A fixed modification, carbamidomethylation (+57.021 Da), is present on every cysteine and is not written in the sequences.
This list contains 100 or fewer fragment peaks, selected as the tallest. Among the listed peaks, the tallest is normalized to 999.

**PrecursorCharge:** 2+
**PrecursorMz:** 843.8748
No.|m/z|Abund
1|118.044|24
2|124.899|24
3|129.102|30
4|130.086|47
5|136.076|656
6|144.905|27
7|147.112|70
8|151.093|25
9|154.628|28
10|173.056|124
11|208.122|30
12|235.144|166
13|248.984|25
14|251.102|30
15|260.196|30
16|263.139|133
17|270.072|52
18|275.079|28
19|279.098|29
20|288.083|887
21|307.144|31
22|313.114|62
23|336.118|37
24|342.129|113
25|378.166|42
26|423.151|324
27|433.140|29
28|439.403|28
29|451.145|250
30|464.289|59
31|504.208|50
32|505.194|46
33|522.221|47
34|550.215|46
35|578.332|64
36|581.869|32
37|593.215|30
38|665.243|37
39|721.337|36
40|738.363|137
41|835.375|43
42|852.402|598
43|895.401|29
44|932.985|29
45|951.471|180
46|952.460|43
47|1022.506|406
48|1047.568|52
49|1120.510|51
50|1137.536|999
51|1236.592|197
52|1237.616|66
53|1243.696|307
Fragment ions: 129.102 = y1-H2O | 130.086 = y1-NH3 | 136.076 = immonium Y | 147.112 = y1 | 173.056 = b2 | 235.144 = int. YV-CO | 251.102 = int. DY-CO | 260.196 = y2 | 263.139 = int. YV | 270.072 = b3-H2O | 275.079 = int. NC | 279.098 = int. DY | 288.083 = b3 | 336.118 = int. GDY | 378.166 = int. DYV | 423.151 = a4 | 433.140 = b4-H2O | 451.145 = b4 | 464.289 = y4 | 522.221 = a5 | 550.215 = b5 | 578.332 = y5 | 665.243 = b6 | 721.337 = y6-NH3 | 738.363 = y6 | 852.402 = y7 | 951.471 = y8 | 1022.506 = y9 | 1120.510 = y10-NH3 | 1137.536 = y10 | 1236.592 = y11
Assignment: DGDYVDAVNCNGFIK
Reliability: 0.99
Molecular formula: C72H107N19O26S
Theoretical neutral mass: 1685.7355 Da
Backbone bonds with an ion: 12 of 14
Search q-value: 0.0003
Protein: Chitin-binding type-2 domain-containing protein (NEMVEDRAFT_v1g180912, A7RQV4)
Taxon: Nematostella vectensis
Measured neutral mass: 1685.735 Da

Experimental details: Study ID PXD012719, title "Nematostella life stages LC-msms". The sample comes from Nematostella vectensis. The protease used was trypsin. Data acquired on Q Exactive. Charge deconvolution was applied to those fragments whose charge was readable.